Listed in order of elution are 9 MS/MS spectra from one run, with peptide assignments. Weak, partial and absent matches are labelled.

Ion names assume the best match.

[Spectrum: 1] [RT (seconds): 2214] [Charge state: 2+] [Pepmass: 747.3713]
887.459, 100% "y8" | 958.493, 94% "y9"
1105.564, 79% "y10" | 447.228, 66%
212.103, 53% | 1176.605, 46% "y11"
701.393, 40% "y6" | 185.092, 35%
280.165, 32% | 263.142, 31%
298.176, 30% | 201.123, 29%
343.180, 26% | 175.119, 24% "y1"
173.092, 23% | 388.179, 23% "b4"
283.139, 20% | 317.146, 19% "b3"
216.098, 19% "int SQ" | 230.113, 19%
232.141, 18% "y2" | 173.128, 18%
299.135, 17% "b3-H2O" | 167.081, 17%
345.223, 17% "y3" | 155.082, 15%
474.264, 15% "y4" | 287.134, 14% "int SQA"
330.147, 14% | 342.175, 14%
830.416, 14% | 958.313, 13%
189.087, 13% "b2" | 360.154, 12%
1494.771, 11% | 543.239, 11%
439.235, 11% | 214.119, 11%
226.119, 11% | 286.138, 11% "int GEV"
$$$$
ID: TSQAFAGEVQEIGR isolated at M+1 - 99%
Theoretical neutral mass: 1491.7318 Da; Bond coverage: 10 of 13; Organism: Madurella mycetomatis; Order not fixed by the main ion series: T1-S2, G7-E8, V9-Q10

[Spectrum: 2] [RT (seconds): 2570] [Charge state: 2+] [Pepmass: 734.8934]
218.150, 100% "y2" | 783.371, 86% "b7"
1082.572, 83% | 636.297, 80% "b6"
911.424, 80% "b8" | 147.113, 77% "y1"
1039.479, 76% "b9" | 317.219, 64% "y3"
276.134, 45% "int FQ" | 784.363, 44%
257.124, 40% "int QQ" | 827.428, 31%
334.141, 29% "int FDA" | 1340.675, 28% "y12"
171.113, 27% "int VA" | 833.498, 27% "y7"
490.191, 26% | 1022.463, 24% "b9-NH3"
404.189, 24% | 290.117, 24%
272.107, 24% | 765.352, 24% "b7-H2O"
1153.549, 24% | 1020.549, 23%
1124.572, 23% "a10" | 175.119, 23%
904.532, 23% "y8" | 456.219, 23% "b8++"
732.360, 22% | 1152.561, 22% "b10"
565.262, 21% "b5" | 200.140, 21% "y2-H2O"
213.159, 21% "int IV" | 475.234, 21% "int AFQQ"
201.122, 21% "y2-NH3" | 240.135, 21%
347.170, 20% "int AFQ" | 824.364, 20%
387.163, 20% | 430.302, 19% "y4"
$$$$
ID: KSSFDAFQQIVAK - 99%
Theoretical neutral mass: 1467.7722 Da; Bond coverage: 9 of 12; Organism: Madurella mycetomatis; Order not fixed by the main ion series: S2-D5

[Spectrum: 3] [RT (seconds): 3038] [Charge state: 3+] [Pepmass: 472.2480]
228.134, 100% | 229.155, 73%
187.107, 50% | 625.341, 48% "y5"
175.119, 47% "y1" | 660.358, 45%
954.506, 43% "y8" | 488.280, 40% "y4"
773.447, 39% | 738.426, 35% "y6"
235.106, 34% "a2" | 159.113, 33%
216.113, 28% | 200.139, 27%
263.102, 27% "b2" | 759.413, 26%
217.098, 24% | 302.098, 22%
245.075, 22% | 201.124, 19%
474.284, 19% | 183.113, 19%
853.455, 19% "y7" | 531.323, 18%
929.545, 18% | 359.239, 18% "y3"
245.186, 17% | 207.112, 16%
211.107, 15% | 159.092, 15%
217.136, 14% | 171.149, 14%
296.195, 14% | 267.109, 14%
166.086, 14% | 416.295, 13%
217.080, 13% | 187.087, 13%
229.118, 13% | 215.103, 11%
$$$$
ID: FDVVTDIHEAIR - 99%
Theoretical neutral mass: 1413.7252 Da; Bond coverage: 8 of 11; Organism: Madurella mycetomatis; Order not fixed by the main ion series: F1-D2, A10-I11

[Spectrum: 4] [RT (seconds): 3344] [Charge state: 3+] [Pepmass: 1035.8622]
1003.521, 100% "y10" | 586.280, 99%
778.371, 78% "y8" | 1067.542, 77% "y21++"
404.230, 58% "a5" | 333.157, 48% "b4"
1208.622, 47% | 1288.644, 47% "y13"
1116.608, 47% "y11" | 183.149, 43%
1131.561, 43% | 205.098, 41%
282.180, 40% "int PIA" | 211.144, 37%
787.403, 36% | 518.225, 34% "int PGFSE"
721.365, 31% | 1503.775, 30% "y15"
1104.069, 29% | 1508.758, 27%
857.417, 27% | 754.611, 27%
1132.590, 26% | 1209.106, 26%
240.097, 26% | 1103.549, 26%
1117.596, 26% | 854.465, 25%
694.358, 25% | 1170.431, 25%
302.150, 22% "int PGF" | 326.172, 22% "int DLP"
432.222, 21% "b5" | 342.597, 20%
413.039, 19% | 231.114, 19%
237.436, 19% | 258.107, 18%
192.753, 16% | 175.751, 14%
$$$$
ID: GAFGVEQ[Deamidated]PIAPGFSEISKGDLPKGPEGGAYK isolated at M+1 - 65%; or GAFGVEQPIAPGFSEISKGDLPKGPEGGAYK isolated at M+2 - 20%
Organism: Madurella mycetomatis

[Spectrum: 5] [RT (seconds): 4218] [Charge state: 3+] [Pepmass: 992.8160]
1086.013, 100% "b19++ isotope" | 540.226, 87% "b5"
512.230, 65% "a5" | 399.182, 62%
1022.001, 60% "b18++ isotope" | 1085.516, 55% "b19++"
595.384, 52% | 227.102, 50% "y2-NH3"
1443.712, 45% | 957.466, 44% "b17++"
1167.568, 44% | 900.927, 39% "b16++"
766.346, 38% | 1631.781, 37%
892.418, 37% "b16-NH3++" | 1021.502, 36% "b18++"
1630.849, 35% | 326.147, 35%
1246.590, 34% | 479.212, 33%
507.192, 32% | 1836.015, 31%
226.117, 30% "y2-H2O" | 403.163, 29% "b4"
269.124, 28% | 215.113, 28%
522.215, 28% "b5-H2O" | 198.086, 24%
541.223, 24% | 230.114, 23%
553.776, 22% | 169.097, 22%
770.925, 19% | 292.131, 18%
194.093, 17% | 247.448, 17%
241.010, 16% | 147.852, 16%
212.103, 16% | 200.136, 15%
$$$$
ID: EAMAHPYFAPIRDEATLQQYLAGGTQP isolated at M+1 - 55%

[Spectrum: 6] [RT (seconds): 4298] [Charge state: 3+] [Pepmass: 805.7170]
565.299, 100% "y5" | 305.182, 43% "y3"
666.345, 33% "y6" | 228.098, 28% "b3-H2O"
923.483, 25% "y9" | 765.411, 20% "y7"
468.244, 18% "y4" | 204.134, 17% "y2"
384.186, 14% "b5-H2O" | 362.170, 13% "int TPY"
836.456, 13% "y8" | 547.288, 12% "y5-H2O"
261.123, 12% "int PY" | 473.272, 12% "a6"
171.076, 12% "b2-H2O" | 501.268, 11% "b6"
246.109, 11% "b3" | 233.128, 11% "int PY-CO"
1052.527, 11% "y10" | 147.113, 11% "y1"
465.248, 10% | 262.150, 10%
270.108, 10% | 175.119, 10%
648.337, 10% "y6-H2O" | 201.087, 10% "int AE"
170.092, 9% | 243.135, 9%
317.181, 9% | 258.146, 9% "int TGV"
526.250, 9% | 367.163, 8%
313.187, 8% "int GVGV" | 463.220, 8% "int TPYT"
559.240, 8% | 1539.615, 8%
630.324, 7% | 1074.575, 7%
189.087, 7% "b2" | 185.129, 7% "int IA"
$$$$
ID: STGVGVIAEC[Carbamidomethyl]AANMESAVTPYTGK isolated at M+2 - 90%; or STGVGVIAEC[Carbamidomethyl]AAN[Deamidated]MESAVTPYTGK isolated at M+1 - 5%
Theoretical neutral mass: 2412.1301 Da; Bond coverage: 13 of 23; Organism: Madurella mycetomatis; Order not fixed by the main ion series: S1-T2, V4-V6, I7-M14

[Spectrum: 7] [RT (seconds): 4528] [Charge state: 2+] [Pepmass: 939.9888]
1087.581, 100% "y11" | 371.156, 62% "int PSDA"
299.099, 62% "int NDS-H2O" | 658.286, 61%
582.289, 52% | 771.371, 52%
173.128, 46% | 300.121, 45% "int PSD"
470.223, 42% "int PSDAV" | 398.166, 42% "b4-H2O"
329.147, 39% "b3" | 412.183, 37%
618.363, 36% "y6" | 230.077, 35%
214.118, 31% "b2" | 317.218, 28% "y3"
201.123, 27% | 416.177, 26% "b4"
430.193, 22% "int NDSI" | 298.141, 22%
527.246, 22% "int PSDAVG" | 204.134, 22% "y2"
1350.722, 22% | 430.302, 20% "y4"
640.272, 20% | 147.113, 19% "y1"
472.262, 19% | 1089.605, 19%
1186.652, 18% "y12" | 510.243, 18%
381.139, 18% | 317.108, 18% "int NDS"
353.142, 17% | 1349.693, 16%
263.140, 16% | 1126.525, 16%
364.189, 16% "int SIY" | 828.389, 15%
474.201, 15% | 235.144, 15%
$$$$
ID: VNDSIYVPSDAVGMIIGK isolated at M+1 - 99%
Theoretical neutral mass: 1876.9605 Da; Bond coverage: 10 of 17; Organism: Madurella mycetomatis; Order not fixed by the main ion series: V1-N2, I5-Y6, P8-V12, G13-M14

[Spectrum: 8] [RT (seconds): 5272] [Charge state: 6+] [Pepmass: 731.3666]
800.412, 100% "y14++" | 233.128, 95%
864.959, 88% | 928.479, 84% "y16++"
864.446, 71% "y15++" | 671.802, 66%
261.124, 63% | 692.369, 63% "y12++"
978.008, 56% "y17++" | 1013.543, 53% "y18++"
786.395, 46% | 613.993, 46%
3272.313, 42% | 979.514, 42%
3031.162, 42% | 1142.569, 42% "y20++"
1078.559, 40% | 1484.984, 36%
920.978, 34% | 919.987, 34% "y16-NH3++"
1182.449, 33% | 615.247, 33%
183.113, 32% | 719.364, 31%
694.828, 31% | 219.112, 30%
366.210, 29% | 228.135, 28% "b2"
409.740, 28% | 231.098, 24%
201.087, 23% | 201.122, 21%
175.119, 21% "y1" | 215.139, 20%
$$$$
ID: INPYMSNPC[Carbamidomethyl]HIELILTEAEEAVQKSEAVVRDETHLTSR isolated at M+3 - 55%

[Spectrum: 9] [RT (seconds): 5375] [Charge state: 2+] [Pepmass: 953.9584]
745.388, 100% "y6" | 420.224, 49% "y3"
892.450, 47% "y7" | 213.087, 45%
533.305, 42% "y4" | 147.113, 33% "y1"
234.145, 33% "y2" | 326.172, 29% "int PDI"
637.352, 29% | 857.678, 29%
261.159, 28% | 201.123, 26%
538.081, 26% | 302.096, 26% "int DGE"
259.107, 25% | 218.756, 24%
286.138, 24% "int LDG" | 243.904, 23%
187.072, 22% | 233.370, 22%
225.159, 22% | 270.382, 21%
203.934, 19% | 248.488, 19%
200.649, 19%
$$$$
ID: GVLDGELDTDFPDIWSK - 90%
Theoretical neutral mass: 1905.8996 Da; Bond coverage: 6 of 16; Organism: Madurella mycetomatis; Order not fixed by the main ion series: G1-D10, P12-D13

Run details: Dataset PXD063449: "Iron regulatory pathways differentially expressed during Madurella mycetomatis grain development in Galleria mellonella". The sample comes from Madurella mycetomatis. Madurella mycetomatis grain formation was studied in a Galleria mellonella larval infection model by transcriptomics. Experimental condition: strain: MM55; material: mycelia; treatment: iron limitation; time: 7 days; medium: iron-deplete yeast nitrogen base with glucose and glutamine, pH 6.5; extract: SDS lysate, FASP tryptic digest. The protease here was trypsin. The mass spectrometer used was Q Exactive, with HCD as the fragmentation method.